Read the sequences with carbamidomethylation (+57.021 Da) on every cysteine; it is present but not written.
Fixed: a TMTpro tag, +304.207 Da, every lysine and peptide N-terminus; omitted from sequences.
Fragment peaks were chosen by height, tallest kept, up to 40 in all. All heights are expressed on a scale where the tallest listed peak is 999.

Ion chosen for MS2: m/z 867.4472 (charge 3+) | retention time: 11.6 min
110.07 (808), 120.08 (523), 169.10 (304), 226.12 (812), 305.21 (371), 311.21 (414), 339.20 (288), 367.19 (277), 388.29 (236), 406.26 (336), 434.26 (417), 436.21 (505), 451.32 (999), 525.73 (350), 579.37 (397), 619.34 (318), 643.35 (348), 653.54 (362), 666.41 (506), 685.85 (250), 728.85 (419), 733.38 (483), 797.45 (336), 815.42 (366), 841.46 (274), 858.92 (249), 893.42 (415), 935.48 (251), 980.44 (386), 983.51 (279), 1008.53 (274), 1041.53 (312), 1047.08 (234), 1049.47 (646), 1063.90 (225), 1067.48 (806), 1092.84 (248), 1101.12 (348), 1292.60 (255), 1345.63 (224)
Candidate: EANNCSSPAGILVDAMSQK (confidence 99%)
Modifications: only the fixed ones
Chemical formula: C96[13C]14H184N26[15N]4O37S2
Theoretical neutral mass: 2599.3231 Da
Precursor error: -1.3 ppm
Intensity explained: 53%
Protein match: Signal transducer and activator of transcription 5A (STAT5A, P42229)
Location: 122-140
Taxon: Homo sapiens
Residues the ladder does not order: A2-N3, P8-G10, I11-V13, D14-A15
Explained peaks:
169.10	internal-PA
226.12	internal-PAG
305.21	intact tag
339.20	internal-PAGI
406.26	a1+
434.26	b1+
451.32	y1+
579.37	y2+
619.34	b3+
666.41	y3+
733.38	b4+
797.45	y4+
893.42	b5+
980.44	b6+
983.51	y6+
1049.47	b7-H2O+
1067.48	b7+
1292.60	b10+

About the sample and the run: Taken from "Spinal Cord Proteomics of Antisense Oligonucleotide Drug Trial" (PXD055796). The origin of the sample is Homo sapiens. Conditions of this sample: run type: fraction series; material: spinal cord tissue; extract: high-pH reversed-phase peptide fraction; fraction: 86. Proteins were proteolysed with trypsin. Instrument and fragmentation method: Orbitrap Astral, HCD.